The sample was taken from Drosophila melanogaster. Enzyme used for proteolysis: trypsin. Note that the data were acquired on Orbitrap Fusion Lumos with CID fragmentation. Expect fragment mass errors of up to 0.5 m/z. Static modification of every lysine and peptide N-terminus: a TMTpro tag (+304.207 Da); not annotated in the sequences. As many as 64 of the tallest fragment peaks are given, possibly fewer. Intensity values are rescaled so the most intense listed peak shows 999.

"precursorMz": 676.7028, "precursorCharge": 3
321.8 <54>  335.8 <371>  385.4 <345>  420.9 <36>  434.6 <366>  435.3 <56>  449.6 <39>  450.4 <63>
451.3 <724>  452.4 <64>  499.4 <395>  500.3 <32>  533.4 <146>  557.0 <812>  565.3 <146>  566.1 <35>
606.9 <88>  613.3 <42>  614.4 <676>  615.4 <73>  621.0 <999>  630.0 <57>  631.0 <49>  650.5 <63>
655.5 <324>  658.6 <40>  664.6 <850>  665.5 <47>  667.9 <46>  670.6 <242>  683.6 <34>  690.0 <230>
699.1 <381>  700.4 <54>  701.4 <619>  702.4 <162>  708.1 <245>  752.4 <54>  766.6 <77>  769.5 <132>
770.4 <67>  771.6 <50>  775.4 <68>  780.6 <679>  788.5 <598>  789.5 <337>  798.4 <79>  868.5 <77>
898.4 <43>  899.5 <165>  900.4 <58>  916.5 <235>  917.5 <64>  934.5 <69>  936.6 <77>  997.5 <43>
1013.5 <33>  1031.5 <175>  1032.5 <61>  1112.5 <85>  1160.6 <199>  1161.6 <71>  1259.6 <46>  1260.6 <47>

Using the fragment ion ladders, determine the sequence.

For precursor m/z 676.7028 and charge 3+: neutral mass 2027.087 Da.

y series, read from the C-terminus, starting from water plus a proton (19.018):
y1 451.3: +432.3 = K(+304.21)
y2 614.4: +163.1 = Y
y3 701.4: +87.0 = S
y4 788.5: +87.1 = S
y5 916.5: +128.0 = Q
y6 1031.5: +115.0 = D
y7 1160.6: +129.1 = E
y8 1259.6: +99.0 = V
MH+ - last y ion: 768.5 = an unresolved gap

b ladder, starting at 1.007 for a proton, read from the N-terminus:
b2 533.4: +532.4 = a gap, perhaps D + L/I, or E + V, or M + P, or N + N, after taking off the terminal +304.21
b4 769.5: +236.1 = a gap, perhaps H + V
b5 868.5: +99.0 = V
b6 997.5: +129.0 = E
b7 1112.5: +115.0 = D

What the steps support is {532.4}{236.1}VEDQSSYK; they leave the rest open.

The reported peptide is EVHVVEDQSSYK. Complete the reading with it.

532.4: (+304.21)-EV, 532.318 by calculation
236.1: HV, 236.127 by calculation
Calculated mass 2027.082 Da; observed 2027.087 Da.

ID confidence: 99%
Fragment annotation: {"b3++": 335.8, "b4++": 385.4, "b5++": 434.6, "y1+": 451.3, "y1+ M+1": 452.4, "b6++": 499.4, "b2+": 533.4, "b7++": 557.0, "y2+": 614.4, "y2+ M+1": 615.4, "b8++": 621.0, "b9-H2O++": 655.5, "b9++": 664.6, "b10-H2O++": 699.1, "y3+": 701.4, "y3+ M+1": 702.4, "b10++": 708.1, "b4+": 769.5, "b11-H2O++": 780.6, "y4+": 788.5, "b5+": 868.5, "y5-H2O+": 898.4, "y5-NH3+": 899.5, "y5-NH3+ M+1": 900.4, "y5+": 916.5, "y5+ M+1": 917.5, "b6+": 997.5, "y6-H2O+": 1013.5, "y6+": 1031.5, "y6+ M+1": 1032.5, "b7+": 1112.5, "y7+": 1160.6, "y7+ M+1": 1161.6, "y8+": 1259.6}